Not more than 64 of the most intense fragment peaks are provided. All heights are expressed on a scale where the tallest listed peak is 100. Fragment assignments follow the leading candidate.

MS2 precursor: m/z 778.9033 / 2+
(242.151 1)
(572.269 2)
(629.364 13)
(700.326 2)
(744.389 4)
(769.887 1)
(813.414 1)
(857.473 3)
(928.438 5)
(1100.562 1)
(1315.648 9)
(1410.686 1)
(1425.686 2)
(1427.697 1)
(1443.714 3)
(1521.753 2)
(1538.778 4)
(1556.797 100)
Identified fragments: 629.364 = y(5); 744.389 = y(6); 857.473 = y(7); 1100.562 = y(9); 1315.648 = y(11); 1443.714 = y(12); 242.151 = b(2); 572.269 = b(5); 700.326 = b(6); 813.414 = b(7); 928.438 = b(8); 1410.686 = b(12); 1425.686 = y(12)-H2O; 769.887 = precursor-H2O^2+; 1556.797 = precursor
Rank 1: IQSQDQIDPK[Carbamidomethyl]AEK 65%; IQSQDQIDPKAE[Carbamidomethyl]K 5%; anything else 30%
Precursor neutral mass: 1555.792 Da

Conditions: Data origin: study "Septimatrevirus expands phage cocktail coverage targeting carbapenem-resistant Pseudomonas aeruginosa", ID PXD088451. The proteins were cleaved with trypsin. Tandem mass spectra were obtained on timsTOF HT.